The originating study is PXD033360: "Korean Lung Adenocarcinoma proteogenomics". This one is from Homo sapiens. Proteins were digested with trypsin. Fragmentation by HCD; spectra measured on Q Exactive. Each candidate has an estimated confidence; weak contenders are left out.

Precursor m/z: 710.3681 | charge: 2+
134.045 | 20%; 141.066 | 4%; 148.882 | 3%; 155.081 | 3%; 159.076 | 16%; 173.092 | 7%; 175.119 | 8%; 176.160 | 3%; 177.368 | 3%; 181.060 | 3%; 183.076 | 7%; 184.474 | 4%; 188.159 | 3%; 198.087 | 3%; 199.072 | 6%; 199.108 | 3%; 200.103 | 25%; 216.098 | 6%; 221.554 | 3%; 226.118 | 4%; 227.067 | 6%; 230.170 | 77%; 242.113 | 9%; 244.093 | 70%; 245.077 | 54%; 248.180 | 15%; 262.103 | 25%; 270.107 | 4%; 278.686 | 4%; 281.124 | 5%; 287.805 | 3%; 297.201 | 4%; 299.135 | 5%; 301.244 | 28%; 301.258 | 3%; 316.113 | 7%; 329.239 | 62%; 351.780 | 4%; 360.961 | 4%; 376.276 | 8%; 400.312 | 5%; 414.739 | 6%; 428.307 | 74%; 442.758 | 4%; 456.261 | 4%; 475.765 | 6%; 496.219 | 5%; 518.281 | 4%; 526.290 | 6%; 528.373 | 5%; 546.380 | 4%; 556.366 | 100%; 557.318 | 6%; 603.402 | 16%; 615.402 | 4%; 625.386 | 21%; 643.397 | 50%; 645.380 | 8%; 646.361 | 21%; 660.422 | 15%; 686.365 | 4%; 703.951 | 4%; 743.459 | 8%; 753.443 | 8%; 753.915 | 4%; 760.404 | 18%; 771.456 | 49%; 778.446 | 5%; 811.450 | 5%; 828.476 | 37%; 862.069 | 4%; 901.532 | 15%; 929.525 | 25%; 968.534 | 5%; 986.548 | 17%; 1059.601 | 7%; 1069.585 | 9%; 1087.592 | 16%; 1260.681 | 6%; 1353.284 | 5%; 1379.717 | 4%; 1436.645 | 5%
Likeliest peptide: [TMT6plex]-VVQSQGTGTAQD (99%)
Modifications: a TMT 6/10/11-plex tag on the N-terminus
Elemental formula: C55[13C]4H99N16[15N]O23
Precursor mass error: +0.9 ppm
Matched intensity: 75%
Cleavages seen: 11 of 11
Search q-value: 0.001
Source protein: Collagen alpha-1(VII) chain (COL7A1, Q02388)
Neutral mass: 1418.722 Da
Stretches of unproven order: none
Marked peaks: 556.37 b_3, 230.17 intact tag, 428.31 b_2, 244.09 y_2-H2O, 329.24 b_1, 245.08 y_2-NH3, 643.40 b_4, 771.46 b_5, 828.48 b_6, 301.24 a_1, 200.10 internal AQ, 262.10 y_2, 929.53 b_7, 625.39 b_4-H2O, 134.05 y_1, 986.55 b_8, 1087.59 b_9, 159.08 internal GT, 901.53 a_7, 1069.59 b_9-H2O, 743.46 a_5, 753.44 b_5-H2O, 1059.60 a_9, 173.09 internal TA, 316.11 y_3-NH3, 216.10 internal QS, 968.53 b_8-H2O, 528.37 a_3, 811.45 b_6-NH3, 400.31 a_2, 141.07 internal GT-H2O, 615.40 a_4, 198.09 internal QS-H2O, 155.08 internal TA-H2O